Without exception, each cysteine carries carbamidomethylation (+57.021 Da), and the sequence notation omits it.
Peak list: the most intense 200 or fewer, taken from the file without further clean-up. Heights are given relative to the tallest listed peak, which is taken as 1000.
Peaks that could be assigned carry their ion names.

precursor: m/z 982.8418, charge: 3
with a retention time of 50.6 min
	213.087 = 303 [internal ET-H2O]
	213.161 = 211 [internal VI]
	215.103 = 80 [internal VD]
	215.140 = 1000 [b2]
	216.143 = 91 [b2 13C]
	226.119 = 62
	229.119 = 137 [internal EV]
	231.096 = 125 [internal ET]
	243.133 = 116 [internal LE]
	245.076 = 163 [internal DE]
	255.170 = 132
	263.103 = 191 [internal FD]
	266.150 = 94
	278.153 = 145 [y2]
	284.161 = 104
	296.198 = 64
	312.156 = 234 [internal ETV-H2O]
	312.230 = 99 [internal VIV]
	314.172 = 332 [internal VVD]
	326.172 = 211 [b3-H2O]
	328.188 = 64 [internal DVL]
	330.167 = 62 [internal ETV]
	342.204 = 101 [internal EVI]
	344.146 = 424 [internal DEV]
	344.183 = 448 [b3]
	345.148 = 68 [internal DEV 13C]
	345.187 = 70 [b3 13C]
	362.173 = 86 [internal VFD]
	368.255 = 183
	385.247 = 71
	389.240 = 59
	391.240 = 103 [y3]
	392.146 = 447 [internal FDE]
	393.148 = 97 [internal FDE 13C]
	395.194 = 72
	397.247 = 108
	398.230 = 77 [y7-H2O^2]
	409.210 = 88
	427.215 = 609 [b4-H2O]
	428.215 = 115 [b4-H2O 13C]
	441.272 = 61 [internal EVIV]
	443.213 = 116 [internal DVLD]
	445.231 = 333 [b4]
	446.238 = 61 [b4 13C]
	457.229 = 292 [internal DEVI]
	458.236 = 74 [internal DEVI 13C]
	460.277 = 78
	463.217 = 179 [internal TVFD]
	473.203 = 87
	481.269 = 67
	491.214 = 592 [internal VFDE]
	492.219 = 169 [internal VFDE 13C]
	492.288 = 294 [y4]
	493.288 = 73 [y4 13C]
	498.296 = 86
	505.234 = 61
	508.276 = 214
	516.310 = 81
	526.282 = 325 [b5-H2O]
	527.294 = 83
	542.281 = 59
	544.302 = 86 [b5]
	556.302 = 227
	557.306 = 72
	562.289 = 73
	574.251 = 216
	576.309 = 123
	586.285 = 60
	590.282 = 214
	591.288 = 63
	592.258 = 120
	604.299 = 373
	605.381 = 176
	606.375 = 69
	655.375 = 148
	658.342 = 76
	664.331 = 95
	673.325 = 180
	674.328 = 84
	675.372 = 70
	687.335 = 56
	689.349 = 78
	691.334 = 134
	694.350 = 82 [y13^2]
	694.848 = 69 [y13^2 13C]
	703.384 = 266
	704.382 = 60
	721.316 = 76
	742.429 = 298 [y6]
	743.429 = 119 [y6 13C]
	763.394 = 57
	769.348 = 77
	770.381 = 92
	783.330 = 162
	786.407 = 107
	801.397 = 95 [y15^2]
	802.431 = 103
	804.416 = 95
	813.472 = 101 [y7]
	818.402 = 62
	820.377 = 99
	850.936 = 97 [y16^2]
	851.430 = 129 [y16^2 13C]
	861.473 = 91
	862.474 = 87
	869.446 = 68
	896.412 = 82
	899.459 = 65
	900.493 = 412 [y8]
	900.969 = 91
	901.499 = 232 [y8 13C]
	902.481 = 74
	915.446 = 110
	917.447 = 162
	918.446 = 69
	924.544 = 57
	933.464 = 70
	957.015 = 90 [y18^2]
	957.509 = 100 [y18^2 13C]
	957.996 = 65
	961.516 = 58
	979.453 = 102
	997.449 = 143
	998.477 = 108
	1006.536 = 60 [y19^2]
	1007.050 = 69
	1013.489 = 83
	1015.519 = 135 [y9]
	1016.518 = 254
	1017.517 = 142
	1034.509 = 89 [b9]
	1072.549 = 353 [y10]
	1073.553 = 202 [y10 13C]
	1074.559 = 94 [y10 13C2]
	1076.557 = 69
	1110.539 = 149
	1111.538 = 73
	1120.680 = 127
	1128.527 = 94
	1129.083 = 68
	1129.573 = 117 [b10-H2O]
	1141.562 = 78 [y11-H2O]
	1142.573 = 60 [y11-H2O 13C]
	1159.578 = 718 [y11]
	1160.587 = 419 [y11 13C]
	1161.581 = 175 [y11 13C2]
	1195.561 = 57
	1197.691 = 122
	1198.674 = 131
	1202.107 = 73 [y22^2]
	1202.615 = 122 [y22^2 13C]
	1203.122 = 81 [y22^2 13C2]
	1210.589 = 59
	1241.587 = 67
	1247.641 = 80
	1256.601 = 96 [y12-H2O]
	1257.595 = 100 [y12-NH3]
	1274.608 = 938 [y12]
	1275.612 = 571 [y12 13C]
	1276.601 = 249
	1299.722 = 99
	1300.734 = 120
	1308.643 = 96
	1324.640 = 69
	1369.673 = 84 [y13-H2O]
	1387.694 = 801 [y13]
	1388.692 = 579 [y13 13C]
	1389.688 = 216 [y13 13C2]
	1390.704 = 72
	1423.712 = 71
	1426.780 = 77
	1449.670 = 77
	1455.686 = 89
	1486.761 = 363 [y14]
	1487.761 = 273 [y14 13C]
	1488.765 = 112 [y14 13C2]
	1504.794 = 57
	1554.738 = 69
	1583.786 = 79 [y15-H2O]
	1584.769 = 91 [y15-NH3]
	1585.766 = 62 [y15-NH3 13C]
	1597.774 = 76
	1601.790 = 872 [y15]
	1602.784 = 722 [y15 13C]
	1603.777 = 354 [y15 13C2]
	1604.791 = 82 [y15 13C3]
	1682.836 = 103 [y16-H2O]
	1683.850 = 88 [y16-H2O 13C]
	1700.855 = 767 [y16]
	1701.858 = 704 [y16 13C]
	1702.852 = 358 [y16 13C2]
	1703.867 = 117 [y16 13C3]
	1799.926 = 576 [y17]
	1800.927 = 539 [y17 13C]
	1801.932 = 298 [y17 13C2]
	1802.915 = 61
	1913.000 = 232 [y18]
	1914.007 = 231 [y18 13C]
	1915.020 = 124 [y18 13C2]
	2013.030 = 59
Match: TLETVFDEVIVVDVLDSGDSAHLTLMK
Confidence: 99%
Modifications: none
Formula: C130H212N30O45S
Calculated mass: 2945.4944 Da
Error: +3.1 ppm
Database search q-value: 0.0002
Order not fixed by the main ion series: T1-L2, F6-E8, H22-L23, M26-K27

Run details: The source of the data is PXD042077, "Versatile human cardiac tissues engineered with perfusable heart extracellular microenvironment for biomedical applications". Sample from Sus scrofa domesticus. The sample: material: decellularized heart extracellular matrix hydrogel. Enzymatic digestion was performed using trypsin. Instrument = Q Exactive HF; fragmentation = HCD.